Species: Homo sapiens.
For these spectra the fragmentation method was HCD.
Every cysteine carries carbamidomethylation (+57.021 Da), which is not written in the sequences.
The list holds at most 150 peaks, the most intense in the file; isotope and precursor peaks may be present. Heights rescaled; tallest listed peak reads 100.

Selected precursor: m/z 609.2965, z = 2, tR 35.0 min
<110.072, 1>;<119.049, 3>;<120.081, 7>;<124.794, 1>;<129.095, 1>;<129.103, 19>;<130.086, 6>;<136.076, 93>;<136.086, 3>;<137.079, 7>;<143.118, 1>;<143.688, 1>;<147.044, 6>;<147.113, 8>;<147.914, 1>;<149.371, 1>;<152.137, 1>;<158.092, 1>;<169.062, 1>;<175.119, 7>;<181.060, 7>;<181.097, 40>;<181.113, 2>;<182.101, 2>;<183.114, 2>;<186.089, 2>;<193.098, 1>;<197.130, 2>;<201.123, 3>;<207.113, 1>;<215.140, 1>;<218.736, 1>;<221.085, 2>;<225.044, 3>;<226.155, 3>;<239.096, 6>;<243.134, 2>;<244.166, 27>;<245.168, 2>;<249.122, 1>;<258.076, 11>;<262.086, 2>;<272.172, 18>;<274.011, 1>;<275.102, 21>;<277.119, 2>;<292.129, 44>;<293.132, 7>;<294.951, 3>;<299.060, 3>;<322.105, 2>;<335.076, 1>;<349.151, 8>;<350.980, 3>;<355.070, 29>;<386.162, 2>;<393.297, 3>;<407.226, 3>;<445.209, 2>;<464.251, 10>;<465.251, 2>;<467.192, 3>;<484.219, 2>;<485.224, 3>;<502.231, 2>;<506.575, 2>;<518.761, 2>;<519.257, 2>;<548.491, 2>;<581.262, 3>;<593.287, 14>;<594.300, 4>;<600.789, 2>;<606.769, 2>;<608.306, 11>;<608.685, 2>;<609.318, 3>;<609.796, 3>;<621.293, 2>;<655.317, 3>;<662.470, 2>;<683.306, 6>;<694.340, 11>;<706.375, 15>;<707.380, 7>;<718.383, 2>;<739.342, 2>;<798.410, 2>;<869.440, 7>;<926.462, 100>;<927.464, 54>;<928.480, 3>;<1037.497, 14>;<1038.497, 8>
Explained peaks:
147.113,y1
244.166,y2
407.226,y3
464.251,y4
593.287,y5
706.375,y6
869.440,y7
926.462,y8
292.129,b2
349.151,b3
129.103,y1-H2O
130.086,y1-NH3
226.155,y2-H2O
1037.497,y9-NH3
518.761,y9-H2O²⁺
275.102,b2-NH3
158.092,internal QG-CO
186.089,internal QG
215.140,internal IE-CO
243.134,internal IE
136.076,Y immonium
137.079,Y immonium isotope
245.168,y2 isotope
293.132,b2 isotope
465.251,y4 isotope
707.380,y6 isotope
927.464,y8 isotope
1038.497,y9-NH3 isotope
Suggested sequence: YQGYIEGYPK
Posterior probability: 99%
Mods: none
Formula: C58H80N12O17
Theoretical neutral mass: 1216.5764 Da
Error: +1.6 ppm
Matched intensity: 64%
Backbone bonds with an ion: 8 of 9
Protein's organism: Homo sapiens